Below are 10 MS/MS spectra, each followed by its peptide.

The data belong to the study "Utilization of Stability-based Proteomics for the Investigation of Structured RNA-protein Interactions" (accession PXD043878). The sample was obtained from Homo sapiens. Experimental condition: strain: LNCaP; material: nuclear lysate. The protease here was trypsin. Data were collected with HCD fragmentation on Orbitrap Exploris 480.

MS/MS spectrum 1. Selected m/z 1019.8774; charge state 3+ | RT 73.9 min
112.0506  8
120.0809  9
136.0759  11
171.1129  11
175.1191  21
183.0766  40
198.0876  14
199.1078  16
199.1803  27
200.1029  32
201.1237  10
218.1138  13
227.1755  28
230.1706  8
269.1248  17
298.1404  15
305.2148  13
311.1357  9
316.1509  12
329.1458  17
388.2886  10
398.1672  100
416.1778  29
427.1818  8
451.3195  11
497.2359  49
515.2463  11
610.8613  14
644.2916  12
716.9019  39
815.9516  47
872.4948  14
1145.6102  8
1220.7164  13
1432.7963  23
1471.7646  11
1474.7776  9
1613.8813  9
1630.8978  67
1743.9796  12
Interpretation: [Acetyl]-SAQSVEEDSILIIPTPDEEEK[TMTpro]ILR
Confidence in the match: 90%
Matched peaks:
171.11 internal PT-CO
175.12 y1
183.08 b2-H2O
199.11 internal PT
199.18 internal IL-CO
200.10 internal AQ
201.12 internal SI
227.18 internal IL
298.14 internal SVE-H2O
305.21 cleaved tag
311.14 b3-H2O
316.15 internal SVE
329.15 b3
398.17 b4-H2O
416.18 b4
497.24 b5-H2O
515.25 b5
610.86 y7++
644.29 b6
716.90 y9++
815.95 y11++
872.49 y12++
1220.72 y7
1432.80 y9
1613.88 y11-NH3
1630.90 y11
1743.98 y12

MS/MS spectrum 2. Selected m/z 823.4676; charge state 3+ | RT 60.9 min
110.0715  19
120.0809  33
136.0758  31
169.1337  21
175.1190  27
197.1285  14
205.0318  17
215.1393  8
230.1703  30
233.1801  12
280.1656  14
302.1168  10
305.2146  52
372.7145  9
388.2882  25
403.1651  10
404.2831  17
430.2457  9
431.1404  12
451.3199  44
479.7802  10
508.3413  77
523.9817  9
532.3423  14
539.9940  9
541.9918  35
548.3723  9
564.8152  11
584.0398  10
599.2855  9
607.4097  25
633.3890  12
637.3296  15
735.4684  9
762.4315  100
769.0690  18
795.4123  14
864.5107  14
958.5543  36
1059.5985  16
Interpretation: [TMTpro]-VQTEPVTSMTIIEQVGK[TMTpro]
Confidence in the match: 99%
Matched peaks:
169.13 internal PV-CO
197.13 internal PV
215.14 internal TI
305.21 cleaved tag
404.28 b1
451.32 y1
508.34 y2
532.34 b2
607.41 y3
633.39 b3
735.47 y4
762.43 b4
864.51 y5
958.55 b6
1059.60 b7

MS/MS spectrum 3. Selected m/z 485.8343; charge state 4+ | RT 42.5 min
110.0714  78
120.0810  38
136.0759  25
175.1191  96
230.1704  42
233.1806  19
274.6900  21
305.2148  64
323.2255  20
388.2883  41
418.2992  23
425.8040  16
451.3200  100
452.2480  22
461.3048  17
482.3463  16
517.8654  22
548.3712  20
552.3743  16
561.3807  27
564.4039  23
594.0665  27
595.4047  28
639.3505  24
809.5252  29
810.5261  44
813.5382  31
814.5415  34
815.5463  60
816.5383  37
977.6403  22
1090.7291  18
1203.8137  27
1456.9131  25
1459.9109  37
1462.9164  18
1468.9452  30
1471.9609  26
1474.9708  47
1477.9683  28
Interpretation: [TMTpro]-K[TMTpro]LLASLVK[TMTpro]R
Confidence in the match: 99%
Matched peaks:
175.12 y1
305.21 cleaved tag
425.80 b2++
482.35 b3++
517.87 b4++
552.37 b5-H2O++
561.38 b5++
977.64 y6
1090.73 y7
1203.81 y8

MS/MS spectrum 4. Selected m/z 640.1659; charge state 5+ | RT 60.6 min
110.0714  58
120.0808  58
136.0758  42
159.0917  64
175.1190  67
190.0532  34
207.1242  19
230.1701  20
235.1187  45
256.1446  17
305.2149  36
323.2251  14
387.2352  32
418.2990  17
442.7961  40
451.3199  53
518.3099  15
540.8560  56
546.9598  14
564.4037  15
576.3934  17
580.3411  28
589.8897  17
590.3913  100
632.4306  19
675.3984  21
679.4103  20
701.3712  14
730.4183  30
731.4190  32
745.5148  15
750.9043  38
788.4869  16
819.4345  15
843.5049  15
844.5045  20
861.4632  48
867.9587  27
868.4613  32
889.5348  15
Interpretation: [TMTpro]-FK[TMTpro]PVVPWPHVEGVEVDLESIRR
Confidence in the match: 90%
Matched peaks:
110.07 immonium H
120.08 immonium F
159.09 immonium W
175.12 y1
207.12 internal PH-CO
235.12 internal PH
305.21 cleaved tag
387.24 y6++
442.80 b2++
540.86 b4++
590.39 b5++
701.37 y12++
750.90 y13++
819.43 y14++
867.96 y15++
868.46 y15++ M+1
889.53 b10-H2O++

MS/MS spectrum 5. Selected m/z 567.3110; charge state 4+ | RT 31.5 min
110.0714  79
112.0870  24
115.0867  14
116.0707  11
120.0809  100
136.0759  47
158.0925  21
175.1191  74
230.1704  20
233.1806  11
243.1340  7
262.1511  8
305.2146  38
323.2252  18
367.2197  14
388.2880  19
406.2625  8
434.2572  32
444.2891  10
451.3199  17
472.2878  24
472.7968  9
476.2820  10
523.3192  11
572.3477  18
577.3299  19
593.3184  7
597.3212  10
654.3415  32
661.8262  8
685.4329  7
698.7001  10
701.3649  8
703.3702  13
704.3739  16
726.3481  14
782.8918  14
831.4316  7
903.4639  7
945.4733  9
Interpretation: [TMTpro]-RQILETMQNDRTTISR
Confidence in the match: 99%
Matched peaks:
112.09 immonium R-NH3
158.09 y1-NH3
175.12 y1
262.15 y2
305.21 cleaved tag
367.22 y6++
472.29 internal RTTI
472.80 b5++
476.28 y4
523.32 b6++
572.35 b2-NH3
577.33 y5
661.83 y11++
685.43 b3-NH3
726.35 y12++
782.89 y13++
831.43 y7-NH3
903.46 y15++
945.47 y8-NH3

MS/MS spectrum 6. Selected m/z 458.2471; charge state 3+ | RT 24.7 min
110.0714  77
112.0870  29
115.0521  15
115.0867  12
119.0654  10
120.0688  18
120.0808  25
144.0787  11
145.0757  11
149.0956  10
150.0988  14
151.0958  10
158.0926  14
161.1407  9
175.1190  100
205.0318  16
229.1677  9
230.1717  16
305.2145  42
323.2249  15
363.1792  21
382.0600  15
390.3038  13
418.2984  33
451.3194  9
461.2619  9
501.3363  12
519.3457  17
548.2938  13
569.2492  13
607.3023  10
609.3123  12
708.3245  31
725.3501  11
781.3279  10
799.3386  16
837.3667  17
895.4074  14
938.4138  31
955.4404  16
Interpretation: [TMTpro]-LTEGCSFRR
Confidence in the match: 99%
Matched peaks:
112.09 immonium R-NH3
120.08 immonium F
158.09 y1-NH3
175.12 y1
305.21 cleaved tag
363.18 y6++
390.30 a1
418.30 b1
461.26 y3-NH3
501.34 b2-H2O
519.35 b2
548.29 y4-NH3
708.32 y6-NH3
725.35 y6
837.37 y7-NH3
938.41 y8-NH3
955.44 y8

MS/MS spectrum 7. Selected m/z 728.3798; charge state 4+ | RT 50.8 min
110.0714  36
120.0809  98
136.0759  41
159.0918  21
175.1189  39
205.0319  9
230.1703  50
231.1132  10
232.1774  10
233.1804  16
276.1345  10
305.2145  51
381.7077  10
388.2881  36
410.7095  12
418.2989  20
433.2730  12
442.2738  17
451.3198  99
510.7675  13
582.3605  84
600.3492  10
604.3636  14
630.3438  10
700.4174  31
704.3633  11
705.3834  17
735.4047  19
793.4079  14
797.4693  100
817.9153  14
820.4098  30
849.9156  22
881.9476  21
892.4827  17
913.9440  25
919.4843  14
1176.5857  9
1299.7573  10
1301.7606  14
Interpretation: [TMTpro]-HGQFTLRDM[Oxidation]YEQFQNIMK[TMTpro]
Confidence in the match: 90%
Matched peaks:
110.07 immonium H
120.08 immonium F
136.08 immonium Y
305.21 cleaved tag
442.27 b1
451.32 y1
582.36 y2
630.34 b8++
849.92 b11++
913.94 b12++

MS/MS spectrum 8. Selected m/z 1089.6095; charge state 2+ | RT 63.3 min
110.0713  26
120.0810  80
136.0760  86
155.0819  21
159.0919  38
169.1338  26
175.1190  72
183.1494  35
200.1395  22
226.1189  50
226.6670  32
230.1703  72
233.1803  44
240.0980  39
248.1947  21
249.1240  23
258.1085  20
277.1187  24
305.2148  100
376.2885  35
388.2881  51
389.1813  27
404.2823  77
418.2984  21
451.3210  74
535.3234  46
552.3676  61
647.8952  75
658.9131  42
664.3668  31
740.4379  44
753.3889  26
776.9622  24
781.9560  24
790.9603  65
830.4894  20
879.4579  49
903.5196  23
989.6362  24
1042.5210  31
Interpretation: [TMTpro]-VMETNYFGPVALTK[TMTpro]
Confidence in the match: 99%
Matched peaks:
120.08 immonium F
136.08 immonium Y
305.21 cleaved tag
376.29 a1
404.28 b1
451.32 y1
535.32 b2
552.37 y2
664.37 b3
879.46 b5
989.64 y7
1042.52 b6

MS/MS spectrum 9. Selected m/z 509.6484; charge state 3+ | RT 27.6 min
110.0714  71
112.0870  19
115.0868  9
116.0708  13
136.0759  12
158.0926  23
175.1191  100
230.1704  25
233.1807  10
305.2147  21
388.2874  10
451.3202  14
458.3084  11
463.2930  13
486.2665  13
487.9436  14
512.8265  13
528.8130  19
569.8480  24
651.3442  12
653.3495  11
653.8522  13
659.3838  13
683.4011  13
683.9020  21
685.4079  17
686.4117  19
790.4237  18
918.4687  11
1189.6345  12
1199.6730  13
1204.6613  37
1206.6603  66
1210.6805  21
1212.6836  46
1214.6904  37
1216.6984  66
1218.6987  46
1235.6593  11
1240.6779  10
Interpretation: [TMTpro]-K[TMTpro]MGVNLTR
Confidence in the match: 99%
Matched peaks:
112.09 immonium R-NH3
158.09 y1-NH3
175.12 y1
305.21 cleaved tag
463.29 b3++
486.27 y4-NH3
512.83 b4++
569.85 b5++
659.38 y6
790.42 y7

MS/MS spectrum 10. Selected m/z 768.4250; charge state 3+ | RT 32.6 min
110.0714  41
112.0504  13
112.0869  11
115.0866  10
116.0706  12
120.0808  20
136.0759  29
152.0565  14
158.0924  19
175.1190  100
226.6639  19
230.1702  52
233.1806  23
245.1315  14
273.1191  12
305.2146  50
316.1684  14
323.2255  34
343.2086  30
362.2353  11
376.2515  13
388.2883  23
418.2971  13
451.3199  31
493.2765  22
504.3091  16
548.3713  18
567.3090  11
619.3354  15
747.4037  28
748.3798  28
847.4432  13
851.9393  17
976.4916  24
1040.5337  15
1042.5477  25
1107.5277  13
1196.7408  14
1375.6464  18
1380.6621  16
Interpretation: [TMTpro]-GQEEVEMPSK[TMTpro]EK[TMTpro]
Confidence in the match: 99%
Matched peaks:
305.21 cleaved tag
362.24 b1
451.32 y1
619.34 b3
748.38 b4
847.44 b5
976.49 b6
1107.53 b7
1196.74 y5